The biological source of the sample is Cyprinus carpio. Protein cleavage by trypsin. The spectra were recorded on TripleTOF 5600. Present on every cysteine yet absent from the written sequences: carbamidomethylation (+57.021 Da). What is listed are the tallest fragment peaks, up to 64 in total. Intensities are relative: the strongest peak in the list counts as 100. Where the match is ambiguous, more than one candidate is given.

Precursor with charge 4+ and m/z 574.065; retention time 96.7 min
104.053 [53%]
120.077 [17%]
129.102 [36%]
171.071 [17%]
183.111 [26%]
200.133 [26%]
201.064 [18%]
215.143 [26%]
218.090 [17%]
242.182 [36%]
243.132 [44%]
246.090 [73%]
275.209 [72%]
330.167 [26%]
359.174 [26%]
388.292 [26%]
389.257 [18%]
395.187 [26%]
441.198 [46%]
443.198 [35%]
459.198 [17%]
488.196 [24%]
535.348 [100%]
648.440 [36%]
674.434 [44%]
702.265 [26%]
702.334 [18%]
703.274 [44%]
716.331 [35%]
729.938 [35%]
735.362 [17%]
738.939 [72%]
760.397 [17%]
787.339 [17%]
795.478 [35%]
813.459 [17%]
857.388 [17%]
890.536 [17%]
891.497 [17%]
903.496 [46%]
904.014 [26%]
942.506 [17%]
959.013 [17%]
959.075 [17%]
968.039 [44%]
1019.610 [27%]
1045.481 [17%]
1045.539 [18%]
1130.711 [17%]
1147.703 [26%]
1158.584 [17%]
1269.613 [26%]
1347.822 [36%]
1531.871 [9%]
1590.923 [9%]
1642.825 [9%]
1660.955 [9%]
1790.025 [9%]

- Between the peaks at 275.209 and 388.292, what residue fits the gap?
  The match is leucine or isoleucine (L/I): gap 113.083, residue mass 113.084.

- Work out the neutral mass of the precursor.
  2292.231 Da, where the mass equals 4 times (m/z − 1.00728).

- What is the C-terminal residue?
  Lysine, K.

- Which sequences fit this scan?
  MNLESEIESLKEELIFLKK
ID confidence: 99%
Other candidates: n/a

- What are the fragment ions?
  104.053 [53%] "Imm-M"
120.077 [17%] "unassigned"
129.102 [36%] "y1-18"
171.071 [17%] "unassigned"
183.111 [26%] "unassigned"
200.133 [26%] "unassigned"
201.064 [18%] "unassigned"
215.143 [26%] "unassigned"
218.090 [17%] "unassigned"
242.182 [36%] "unassigned"
243.132 [44%] "unassigned"
246.090 [73%] "b2"
275.209 [72%] "y2"
330.167 [26%] "int LES"
359.174 [26%] "b3"
388.292 [26%] "y3"
389.257 [18%] "int FLK"
395.187 [26%] "unassigned"
441.198 [46%] "unassigned"
443.198 [35%] "unassigned"
459.198 [17%] "unassigned"
488.196 [24%] "unassigned"
535.348 [100%] "unassigned"
648.440 [36%] "y5"
674.434 [44%] "unassigned"
702.265 [26%] "unassigned"
702.334 [18%] "b12^2"
703.274 [44%] "unassigned"
716.331 [35%] "unassigned"
729.938 [35%] "y12-18^2"
735.362 [17%] "unassigned"
738.939 [72%] "y12^2"
760.397 [17%] "unassigned"
787.339 [17%] "unassigned"
795.478 [35%] "y13^2"
813.459 [17%] "unassigned"
857.388 [17%] "unassigned"
890.536 [17%] "unassigned"
891.497 [17%] "unassigned"
903.496 [46%] "unassigned"
904.014 [26%] "unassigned"
942.506 [17%] "unassigned"
959.013 [17%] "unassigned"
959.075 [17%] "unassigned"
968.039 [44%] "y16^2"
1019.610 [27%] "y8"
1045.481 [17%] "unassigned"
1045.539 [18%] "unassigned"
1130.711 [17%] "unassigned"
1147.703 [26%] "y9"
1158.584 [17%] "unassigned"
1269.613 [26%] "unassigned"
1347.822 [36%] "y11"
1531.871 [9%] "unassigned"
1590.923 [9%] "unassigned"
1642.825 [9%] "unassigned"
1660.955 [9%] "unassigned"
1790.025 [9%] "unassigned"

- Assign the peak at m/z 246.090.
  The peak at m/z 246.090 comes from b2, that is, the first 2 residues (MN), charge 1+.

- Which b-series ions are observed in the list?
  b2, b3 and b12.

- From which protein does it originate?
  Keratin 18a, tandem duplicate 1 (A0A8C1QYZ8), residues 202 to 220; the same sequence is also encoded elsewhere (other genes: 1).